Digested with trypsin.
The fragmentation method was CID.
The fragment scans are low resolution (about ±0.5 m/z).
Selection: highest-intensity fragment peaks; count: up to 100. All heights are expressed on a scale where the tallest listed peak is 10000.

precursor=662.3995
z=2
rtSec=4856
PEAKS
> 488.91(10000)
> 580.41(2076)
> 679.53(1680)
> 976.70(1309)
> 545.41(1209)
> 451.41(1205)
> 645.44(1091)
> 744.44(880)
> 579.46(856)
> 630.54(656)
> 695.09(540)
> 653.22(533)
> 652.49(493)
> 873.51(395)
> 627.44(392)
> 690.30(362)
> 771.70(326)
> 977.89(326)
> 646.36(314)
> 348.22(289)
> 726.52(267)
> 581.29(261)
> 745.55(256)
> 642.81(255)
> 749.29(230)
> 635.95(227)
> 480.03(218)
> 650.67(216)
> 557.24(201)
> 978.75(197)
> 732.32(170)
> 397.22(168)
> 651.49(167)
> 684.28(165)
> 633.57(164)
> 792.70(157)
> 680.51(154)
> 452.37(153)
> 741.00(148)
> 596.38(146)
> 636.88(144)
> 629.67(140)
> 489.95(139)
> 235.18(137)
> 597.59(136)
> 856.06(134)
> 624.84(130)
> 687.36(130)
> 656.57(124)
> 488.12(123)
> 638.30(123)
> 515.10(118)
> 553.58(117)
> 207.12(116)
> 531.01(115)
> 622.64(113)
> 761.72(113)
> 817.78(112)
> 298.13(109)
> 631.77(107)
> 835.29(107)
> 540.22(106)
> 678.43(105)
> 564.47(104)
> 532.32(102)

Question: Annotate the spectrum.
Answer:
348.22,b3
451.41,y1
452.37,y1 13C
488.91,y6^2+
545.41,y7^2+
580.41,y2
581.29,y2 13C
627.44,b6-H2O
645.44,b6
646.36,b6 13C
679.53,y3
680.51,y3 13C
726.52,b7-H2O
744.44,b7
745.55,b7 13C
873.51,b8
976.70,y6
977.89,y6 13C

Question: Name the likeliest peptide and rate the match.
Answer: SFIPSLVEK(tmtpro) (99%)

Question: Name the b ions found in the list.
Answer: b3, b6, b7 and b8.

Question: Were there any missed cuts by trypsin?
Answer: It has none.